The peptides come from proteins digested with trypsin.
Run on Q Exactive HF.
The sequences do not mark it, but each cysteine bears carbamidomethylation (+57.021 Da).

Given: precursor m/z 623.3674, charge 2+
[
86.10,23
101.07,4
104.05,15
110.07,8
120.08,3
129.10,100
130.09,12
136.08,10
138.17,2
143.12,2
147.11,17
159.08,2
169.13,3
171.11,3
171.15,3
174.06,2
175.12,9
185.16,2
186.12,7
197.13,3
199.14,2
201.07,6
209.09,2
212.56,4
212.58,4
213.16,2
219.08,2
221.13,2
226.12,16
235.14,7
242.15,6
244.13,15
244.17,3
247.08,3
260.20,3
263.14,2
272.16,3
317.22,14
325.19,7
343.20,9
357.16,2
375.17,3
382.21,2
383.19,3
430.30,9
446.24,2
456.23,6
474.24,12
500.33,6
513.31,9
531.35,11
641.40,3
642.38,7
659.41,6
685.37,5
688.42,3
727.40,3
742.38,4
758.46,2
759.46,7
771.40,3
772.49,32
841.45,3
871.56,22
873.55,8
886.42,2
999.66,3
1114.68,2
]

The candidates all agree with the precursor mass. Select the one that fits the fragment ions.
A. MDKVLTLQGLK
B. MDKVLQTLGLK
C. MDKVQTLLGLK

Candidate B, MDKVLQTLGLK. b and y ions with a match: 12 for A, 14 for B and 12 for C.

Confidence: very strong, 99%
Annotated peaks: 86.10 (imm. L/I); 101.07 (imm. Q); 104.05 (imm. M); 129.10 (y1-H2O); 130.09 (y1-NH3); 143.12 (internal-LG-CO); 147.11 (y1); 171.11 (internal-LG); 185.16 (internal-VL-CO); 213.16 (internal-VL); 219.08 (a2); 242.15 (internal-LQ); 244.13 (internal-DK); 247.08 (b2); 260.20 (y2); 272.16 (internal-TLG); 317.22 (y3); 343.20 (internal-DKV); 357.16 (b3-H2O); 375.17 (b3); 430.30 (y4); 446.24 (a4); 456.23 (b4-H2O); 474.24 (b4); 500.33 (y9²⁺); 531.35 (y5); 641.40 (y6-H2O); 642.38 (y6-NH3); 659.41 (y6); 772.49 (y7); 871.56 (y8); 999.66 (y9); 1114.68 (y10)